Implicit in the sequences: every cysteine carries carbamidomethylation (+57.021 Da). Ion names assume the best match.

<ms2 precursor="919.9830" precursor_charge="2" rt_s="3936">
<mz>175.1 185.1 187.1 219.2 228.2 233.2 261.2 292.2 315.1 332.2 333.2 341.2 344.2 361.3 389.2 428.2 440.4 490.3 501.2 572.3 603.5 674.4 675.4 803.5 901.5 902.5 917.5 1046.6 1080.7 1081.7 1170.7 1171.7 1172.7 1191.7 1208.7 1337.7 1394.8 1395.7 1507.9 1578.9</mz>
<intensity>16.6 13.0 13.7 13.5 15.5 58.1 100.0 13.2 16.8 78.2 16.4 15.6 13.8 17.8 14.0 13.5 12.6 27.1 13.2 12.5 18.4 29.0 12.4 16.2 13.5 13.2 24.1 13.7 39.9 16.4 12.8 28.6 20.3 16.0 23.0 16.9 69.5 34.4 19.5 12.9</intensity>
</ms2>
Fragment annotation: 361.3 y3 +TLK, 490.3 y4 +E, 603.5 y5 +L, 674.4 y6 +A, 803.5 y7 +E, 917.5 y8 +N, 1080.7 y9 +Y, 1208.7 y10 +Q, 1337.7 y11 +E, 1394.8 y12 +G, 1507.9 y13 +L, 1578.9 y14 +A, 261.2 b2 +LF, 332.2 b3 +A, 344.2 y3-NH3, 1191.7 y10-NH3, 233.2 a2, 675.4 y6 M+1, 1081.7 y9 M+1, 1395.7 y12 M+1
First choice: LFALGEQYNEALETLK (near certain)
Modified residues: none
Share of listed intensity explained: 68%
Species: Trypanosoma brucei
Observed mass: 1837.951 Da

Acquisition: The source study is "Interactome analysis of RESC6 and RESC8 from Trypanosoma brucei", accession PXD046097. Organism(s): Trypanosoma brucei. Sample conditions: strain: procyclic form 29-13; material: mitochondrial extract; extract: streptavidin pulldown of biotinylated proteins; genotype: RESC8-TurboID, RESC14 RNAi. Protein digestion was performed with trypsin. Recorded with HCD fragmentation (instrument: Orbitrap Fusion Lumos). MS2 resolution: low (0.5 m/z tolerance).